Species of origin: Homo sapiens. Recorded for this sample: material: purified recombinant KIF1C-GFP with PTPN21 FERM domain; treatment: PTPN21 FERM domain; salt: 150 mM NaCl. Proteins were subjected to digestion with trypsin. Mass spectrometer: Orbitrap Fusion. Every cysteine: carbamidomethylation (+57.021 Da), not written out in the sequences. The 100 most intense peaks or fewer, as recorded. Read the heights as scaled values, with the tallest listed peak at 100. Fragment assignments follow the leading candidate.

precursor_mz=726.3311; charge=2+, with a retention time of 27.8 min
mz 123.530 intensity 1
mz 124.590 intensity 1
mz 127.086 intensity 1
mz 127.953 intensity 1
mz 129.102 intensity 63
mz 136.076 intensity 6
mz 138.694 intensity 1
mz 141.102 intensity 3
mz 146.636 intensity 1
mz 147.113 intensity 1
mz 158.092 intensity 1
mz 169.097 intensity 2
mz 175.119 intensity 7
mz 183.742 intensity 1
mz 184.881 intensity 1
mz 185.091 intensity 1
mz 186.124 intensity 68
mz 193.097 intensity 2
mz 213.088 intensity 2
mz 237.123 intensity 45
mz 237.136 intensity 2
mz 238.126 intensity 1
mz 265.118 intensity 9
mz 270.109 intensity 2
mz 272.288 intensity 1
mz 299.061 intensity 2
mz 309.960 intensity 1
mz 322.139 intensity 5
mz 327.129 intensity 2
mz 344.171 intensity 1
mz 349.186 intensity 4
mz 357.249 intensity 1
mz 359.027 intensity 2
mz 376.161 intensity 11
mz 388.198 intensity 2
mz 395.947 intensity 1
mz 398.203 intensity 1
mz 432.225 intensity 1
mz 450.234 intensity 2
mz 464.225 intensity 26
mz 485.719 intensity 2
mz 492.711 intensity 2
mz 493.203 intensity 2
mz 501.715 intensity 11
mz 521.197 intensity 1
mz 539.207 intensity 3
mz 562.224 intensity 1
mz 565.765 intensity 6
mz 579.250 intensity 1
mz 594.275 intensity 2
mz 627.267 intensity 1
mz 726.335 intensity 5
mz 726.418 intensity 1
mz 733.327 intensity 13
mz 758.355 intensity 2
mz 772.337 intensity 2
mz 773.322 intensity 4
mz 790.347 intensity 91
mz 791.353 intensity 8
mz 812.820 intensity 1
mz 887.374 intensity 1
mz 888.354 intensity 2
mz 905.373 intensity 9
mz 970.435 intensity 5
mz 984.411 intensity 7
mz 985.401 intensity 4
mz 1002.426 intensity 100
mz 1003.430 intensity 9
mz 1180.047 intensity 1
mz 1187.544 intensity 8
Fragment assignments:
175.119 y1
464.225 y3
579.250 y4
733.327 y6
790.347 y7
905.373 y8
1002.426 y9
501.715 y9^2
565.765 y10^2
1187.544 y11
594.275 y11^2
265.118 b2
322.139 b3
450.234 b4
158.092 y1-NH3
376.161 y2-NH3
562.224 y4-NH3
772.337 y7-H2O
773.322 y7-NH3
888.354 y8-NH3
984.411 y9-H2O
985.401 y9-NH3
492.711 y9-H2O^2
493.203 y9-NH3^2
432.225 b4-H2O
485.719 b10-H2O^2
237.123 a2
726.335 prec^2
185.091 PD-CO internal
186.124 GK internal
213.088 PD internal
270.109 PDG internal
327.129 DGPG internal
349.186 YGK internal
398.203 GKPD internal
539.207 PDGPGD internal
136.076 Imm-Y
238.126 a2 13C
791.353 y7 13C
1003.430 y9 13C
Best hit: TYGKPDGPGDAW[+31.9898]R
Estimated confidence: 85%
Modifications: dioxidation on W12
Formula: C63H90N18O22
Monoisotopic mass: 1450.6477 Da
Precursor mass error: -0.0 ppm
Matched intensity: 82%
Bond coverage: 9 of 12
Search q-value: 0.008
Organism: Homo sapiens